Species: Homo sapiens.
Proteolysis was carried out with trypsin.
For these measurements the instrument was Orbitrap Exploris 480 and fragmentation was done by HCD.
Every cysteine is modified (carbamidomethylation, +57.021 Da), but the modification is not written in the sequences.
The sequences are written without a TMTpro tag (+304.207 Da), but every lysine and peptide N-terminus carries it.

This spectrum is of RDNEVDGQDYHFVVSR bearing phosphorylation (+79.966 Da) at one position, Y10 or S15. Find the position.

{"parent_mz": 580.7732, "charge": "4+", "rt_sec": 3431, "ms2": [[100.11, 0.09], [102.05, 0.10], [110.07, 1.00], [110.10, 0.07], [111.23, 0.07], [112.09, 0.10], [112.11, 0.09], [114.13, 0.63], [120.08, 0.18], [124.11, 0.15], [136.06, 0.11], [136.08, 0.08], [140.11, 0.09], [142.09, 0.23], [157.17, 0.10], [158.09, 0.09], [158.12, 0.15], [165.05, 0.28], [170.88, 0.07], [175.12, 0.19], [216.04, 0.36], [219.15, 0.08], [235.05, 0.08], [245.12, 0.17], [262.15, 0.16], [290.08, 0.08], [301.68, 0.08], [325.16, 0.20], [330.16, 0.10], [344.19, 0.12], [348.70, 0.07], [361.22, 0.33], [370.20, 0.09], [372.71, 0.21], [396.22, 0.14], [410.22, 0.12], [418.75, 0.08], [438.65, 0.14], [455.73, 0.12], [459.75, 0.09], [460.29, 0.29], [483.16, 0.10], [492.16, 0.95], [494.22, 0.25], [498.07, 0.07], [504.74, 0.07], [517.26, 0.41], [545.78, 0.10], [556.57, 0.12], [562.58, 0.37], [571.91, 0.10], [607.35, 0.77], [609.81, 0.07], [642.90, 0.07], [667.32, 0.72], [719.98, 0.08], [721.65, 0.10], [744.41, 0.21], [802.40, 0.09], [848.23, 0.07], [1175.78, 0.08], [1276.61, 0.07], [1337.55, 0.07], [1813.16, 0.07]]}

The site is Y10: RDNEVDGQDY[Phospho]HFVVSR. With the modification on Y10 there is a fit to y3 at 361.22, y4 at 460.29 and y5 at 607.35; with it on S15 there is not.

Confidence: very strong
Interpreted peaks: [(175.12, "y1"), (262.15, "y2"), (361.22, "y3"), (460.29, "y4"), (607.35, "y5"), (744.41, "y6"), (372.71, "y6^2+"), (494.22, "y7^2+"), (410.22, "b4^2+"), (459.75, "b5^2+"), (517.26, "b6^2+"), (545.78, "b7^2+"), (609.81, "b8^2+"), (667.32, "b9^2+"), (571.91, "b11^3+"), (158.09, "y1-NH3"), (245.12, "y2-NH3"), (344.19, "y3-NH3"), (802.40, "b4-NH3"), (102.05, "imm E"), (110.07, "imm H"), (112.09, "imm R-NH3"), (120.08, "imm F"), (136.08, "imm Y"), (216.04, "imm Y(ph)")]